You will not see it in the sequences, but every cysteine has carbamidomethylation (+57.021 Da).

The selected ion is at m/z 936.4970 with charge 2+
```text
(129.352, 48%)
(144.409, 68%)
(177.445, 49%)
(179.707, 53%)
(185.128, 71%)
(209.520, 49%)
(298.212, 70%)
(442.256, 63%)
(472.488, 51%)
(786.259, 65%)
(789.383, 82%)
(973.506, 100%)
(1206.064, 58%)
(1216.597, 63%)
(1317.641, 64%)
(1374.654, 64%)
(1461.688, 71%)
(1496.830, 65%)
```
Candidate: ALIISGTNEALQETGGAAR [fairly confident, 90%]
PTMs: none
Elemental formula: C78H134N24O29
Monoisotopic mass: 1870.9749 Da
Error: +2.5 ppm
Share of listed intensity explained: 51%
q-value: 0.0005
Precursor neutral mass: 1870.979 Da
Cleavage: one end was not made by the enzyme
Residues whose order the peaks leave open: A1-L2, N8-E9, A10-L11, Q12-R19
What each peak is:
b2+	185.128
b3+	298.212
y8+	789.383
y10+	973.506
y12+	1216.597
y13+	1317.641
y14+	1374.654
y15+	1461.688

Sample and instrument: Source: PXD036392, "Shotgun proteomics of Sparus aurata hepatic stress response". Sample: Sparus aurata. Protease: trypsin. Source instrument: Q Exactive.